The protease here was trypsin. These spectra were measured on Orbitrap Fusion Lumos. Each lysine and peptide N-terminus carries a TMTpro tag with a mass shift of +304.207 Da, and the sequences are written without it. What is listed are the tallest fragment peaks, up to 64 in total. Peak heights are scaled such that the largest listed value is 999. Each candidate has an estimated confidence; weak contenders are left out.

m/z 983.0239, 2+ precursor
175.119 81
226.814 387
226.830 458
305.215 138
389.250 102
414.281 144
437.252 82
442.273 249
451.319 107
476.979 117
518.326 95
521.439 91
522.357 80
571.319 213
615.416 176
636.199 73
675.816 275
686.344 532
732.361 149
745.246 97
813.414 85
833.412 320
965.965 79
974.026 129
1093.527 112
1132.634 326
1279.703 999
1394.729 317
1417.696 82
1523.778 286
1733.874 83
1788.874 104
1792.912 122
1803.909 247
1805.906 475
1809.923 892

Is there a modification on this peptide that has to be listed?
No modification to report.

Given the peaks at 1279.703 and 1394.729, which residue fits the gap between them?
It works out to 115.026, which fits aspartate (D) (residue mass 115.027).

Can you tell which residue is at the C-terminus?
Arginine, written R.

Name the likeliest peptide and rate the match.
HEDFPYQEILLTR, 99%

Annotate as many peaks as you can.
| m/z | ion |
|---|---|
| 1279.703 | y10 |
| 686.344 | b3 |
| 1132.634 | y9 |
| 833.412 | b4 |
| 1394.729 | y11 |
| 1523.778 | y12 |
| 675.816 | b8(2+) |
| 442.273 | b1 |
| 571.319 | b2 |
| 615.416 | y5 |
| 732.361 | b9(2+) |
| 414.281 | a1 |
| 305.215 | tag ion |
| 974.026 | prec-18(2+) |
| 1093.527 | b6 |
| 389.250 | y3 |
| 175.119 | y1 |

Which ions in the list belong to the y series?
y1, y3, y5, y9, y10, y11 and y12.

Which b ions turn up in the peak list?
b1, b2, b3, b4, b6, b8 and b9.